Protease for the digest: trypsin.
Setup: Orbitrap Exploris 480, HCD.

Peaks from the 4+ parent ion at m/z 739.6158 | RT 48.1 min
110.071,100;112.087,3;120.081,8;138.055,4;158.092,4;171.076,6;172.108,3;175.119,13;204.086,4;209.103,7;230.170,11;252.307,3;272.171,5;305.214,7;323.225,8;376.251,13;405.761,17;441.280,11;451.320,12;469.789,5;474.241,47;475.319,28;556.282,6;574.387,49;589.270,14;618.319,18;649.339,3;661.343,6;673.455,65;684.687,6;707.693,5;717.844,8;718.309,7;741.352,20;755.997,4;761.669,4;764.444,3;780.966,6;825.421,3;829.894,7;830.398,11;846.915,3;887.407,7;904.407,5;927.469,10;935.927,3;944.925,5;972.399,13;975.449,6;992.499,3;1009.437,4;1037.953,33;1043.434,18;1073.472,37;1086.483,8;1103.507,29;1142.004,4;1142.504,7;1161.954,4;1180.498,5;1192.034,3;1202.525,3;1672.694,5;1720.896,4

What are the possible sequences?
(+304.21)-AVVVHAGEDDLGRGGN(+0.98)QASVEN(+0.98)GNAGR
Chance of being right: 95%

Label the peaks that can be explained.
ion	m/z
imm(H)	110.071
imm(R-NH3)	112.087
y1-NH3	158.092
y1	175.119
internal-HA	209.103
intact tag	305.214
b1	376.251
b5++	405.761
b6++	441.280
b7++	469.789
y5	474.241
b2	475.319
b3	574.387
y6	589.270
b16+++	618.319
b10++	649.339
b4	673.455
b18+++	684.687
y7	718.309
y23+++	761.669
y17++	829.894
y17++ M+1	830.398
y18++	887.407
y9	904.407
y19++	944.925
y10	975.449
y20++	1009.437
y21++	1037.953
y22++	1073.472
y11-NH3	1086.483
y11	1103.507
y23++	1142.004
y23++ M+1	1142.504
b15-NH3	1720.896